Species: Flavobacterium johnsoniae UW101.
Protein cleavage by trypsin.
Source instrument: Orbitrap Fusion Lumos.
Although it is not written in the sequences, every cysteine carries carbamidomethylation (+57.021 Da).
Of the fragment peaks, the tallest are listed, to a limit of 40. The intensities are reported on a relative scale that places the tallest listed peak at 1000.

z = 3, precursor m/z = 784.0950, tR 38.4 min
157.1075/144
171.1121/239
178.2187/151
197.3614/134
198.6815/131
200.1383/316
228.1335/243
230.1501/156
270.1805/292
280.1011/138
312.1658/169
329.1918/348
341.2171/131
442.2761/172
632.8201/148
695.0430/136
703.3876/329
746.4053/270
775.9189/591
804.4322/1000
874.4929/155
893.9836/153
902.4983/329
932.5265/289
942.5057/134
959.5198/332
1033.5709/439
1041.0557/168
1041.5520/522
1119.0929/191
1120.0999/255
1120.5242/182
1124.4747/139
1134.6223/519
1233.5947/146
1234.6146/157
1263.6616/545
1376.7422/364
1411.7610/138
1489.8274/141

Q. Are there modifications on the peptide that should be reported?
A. Modifications to report: none.

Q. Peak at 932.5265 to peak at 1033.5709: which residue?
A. Spacing 101.0444 -> threonine (T), residue mass 101.0477.

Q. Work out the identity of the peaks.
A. y7 (804.4322); y11 (1263.6616); y10 (1134.6223); y9 (1033.5709); y12 (1376.7422); y3 (329.1918); y17^2 (959.5198); y6 (703.3876); y16^2 (902.4983); b3 (270.1805); y8 (932.5265); b2 (171.1121); y20^2 (1119.0929); y4 (442.2761); y3-NH3 (312.1658); y18^2 (1041.0557); int TK (230.1501); y16-NH3^2 (893.9836); y1-H2O (157.1075); y13 (1489.8274)

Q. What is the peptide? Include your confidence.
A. IGVYNGKELLETTKTNFLGPR
Probability: 0.99
Next best: n/a

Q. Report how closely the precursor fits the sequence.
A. From the calculated m/z, 784.0970, an error of -2.6 ppm follows.

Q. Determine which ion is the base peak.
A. The peak at m/z 804.4322 is assigned to y7, which represents the last 7 residues (TNFLGPR), charge 1+.

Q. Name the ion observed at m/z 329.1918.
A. Peak m/z 329.1918 -> y3: the last 3 residues (GPR), charge 1+.

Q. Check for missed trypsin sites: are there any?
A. The sequence shows 2: after K7 and K14.